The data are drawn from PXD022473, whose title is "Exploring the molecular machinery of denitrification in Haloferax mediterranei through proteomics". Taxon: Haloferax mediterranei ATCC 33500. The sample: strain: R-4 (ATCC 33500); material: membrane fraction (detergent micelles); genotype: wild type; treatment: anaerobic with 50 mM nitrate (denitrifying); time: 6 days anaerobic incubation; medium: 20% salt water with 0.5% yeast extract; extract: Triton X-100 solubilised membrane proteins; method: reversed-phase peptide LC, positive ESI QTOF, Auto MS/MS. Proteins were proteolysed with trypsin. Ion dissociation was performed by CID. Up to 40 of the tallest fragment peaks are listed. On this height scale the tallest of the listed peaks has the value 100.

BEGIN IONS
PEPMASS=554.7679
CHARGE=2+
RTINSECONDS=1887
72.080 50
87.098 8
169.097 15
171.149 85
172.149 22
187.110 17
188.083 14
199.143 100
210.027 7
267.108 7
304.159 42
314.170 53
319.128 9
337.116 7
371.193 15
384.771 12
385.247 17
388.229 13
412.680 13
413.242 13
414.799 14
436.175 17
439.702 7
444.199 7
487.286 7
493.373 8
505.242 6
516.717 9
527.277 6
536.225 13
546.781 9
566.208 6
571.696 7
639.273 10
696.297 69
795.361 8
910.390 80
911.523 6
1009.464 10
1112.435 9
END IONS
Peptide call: VVDVGGYDER - very strong
Modified residues: none; Elemental formula: C47H73N13O18; Backbone bonds with an ion: 7 of 9; Organism: Haloferax mediterranei; Order not shown by the fragments: Y7-D8, E9-R10
What each peak is:
- 199.143: b2
- 171.149: a2
- 910.390: y8
- 696.297: y6
- 314.170: b3
- 72.080: imm. V
- 304.159: y2
- 385.247: a4
- 371.193: int(VDVG)
- 413.242: b4
- 639.273: y5
- 1009.464: y9
- 795.361: y7
- 505.242: y9++
- 527.277: b6